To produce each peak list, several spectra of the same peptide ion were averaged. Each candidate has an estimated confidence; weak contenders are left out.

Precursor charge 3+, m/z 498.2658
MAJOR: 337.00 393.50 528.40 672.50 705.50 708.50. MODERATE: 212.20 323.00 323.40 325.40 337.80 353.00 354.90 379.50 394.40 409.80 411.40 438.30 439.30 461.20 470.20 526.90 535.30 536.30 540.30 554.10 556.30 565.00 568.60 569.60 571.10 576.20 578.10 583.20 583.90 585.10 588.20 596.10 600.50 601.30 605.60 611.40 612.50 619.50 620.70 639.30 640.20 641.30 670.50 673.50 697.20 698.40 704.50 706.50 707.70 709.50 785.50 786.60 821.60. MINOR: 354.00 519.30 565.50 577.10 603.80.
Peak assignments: b6++ at 337.00, b7++ at 393.50, y6++ at 411.40, b9++ at 535.30, b6 at 672.50, b6 iso1 at 673.50, y5 at 708.50, y5 iso1 at 709.50, b7 at 785.50, b7 iso1 at 786.60, y6 at 821.60
Assignment: LTESKLLHM(ox)YNK
Match confidence: 0.95
Modifications: oxidation on M9
Chemical formula: C66H109N17O20S
Calculated mass: 1491.7756 Da
Share of listed intensity explained: 44%
Protein: Superkiller protein 3 (ski3, O94474)
Residues: 224-235
Protein's organism: Schizosaccharomyces pombe
Residues whose order the peaks leave open: L1-L6, H8-M9, Y10-K12

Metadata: The biological source of the sample is Schizosaccharomyces pombe. Fragmented using CID. Fragment masses are of low resolution, good to about 0.5 m/z.